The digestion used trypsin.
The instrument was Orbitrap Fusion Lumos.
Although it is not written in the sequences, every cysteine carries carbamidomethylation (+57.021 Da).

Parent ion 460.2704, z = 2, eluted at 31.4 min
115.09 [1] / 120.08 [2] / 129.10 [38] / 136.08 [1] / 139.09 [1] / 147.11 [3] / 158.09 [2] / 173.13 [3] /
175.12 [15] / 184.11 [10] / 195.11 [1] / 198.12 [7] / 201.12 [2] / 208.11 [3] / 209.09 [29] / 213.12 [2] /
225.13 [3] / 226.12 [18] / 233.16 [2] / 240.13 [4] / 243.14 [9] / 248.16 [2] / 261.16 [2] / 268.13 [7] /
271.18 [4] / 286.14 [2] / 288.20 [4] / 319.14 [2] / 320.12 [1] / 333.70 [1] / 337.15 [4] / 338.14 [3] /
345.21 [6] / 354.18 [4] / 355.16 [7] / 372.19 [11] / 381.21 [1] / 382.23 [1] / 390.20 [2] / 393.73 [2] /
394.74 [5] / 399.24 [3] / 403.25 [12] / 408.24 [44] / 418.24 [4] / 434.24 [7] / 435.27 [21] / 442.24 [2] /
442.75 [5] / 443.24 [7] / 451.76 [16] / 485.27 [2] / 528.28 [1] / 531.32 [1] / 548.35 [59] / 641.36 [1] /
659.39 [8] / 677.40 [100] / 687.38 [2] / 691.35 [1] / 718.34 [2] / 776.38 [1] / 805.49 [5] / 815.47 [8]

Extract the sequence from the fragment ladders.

The precursor at m/z 460.2704 with charge 2+ has a neutral mass of 918.526 Da.

y-ion ladder, read starting at the C-terminus, from H2O plus a proton (19.018):
y1 175.12: +156.10 = R
y2 288.20: +113.08 = L/I
y3 435.27: +147.07 = F
y4 548.35: +113.08 = L/I
y5 677.40: +129.05 = E
y6 805.49: +128.09 = K
MH+ minus the last y ion: 114.04 = N

b-ion ladder, read starting at the N-terminus, from a single proton (1.007):
b2 243.14: +242.13 = a gap that fits E + L/I, or K + N (order open)
b3 372.19: +129.05 = E
b4 485.27: +113.08 = L/I
Subtract the last b ion from the whole peptide (MH+, less water): 416.25 = an unread stretch

matched_peptide = NKEIFLR; calculated_mass = 918.529 Da. The ladders do not distinguish L from I.

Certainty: confident
Fragment ions: 120.08 [immonium F], 158.09 [y1-NH3], 175.12 [y1], 225.13 [b2-H2O], 226.12 [b2-NH3], 233.16 [int. IF-CO], 243.14 [b2], 261.16 [int. IF], 271.18 [y2-NH3], 288.20 [y2], 354.18 [b3-H2O], 355.16 [b3-NH3], 372.19 [b3], 390.20 [int. EIF], 394.74 [y6-NH3^2+], 403.25 [y6^2+], 418.24 [y3-NH3], 435.27 [y3], 451.76 [precursor-NH3^2+], 485.27 [b4], 531.32 [y4-NH3], 548.35 [y4], 659.39 [y5-H2O], 677.40 [y5], 805.49 [y6]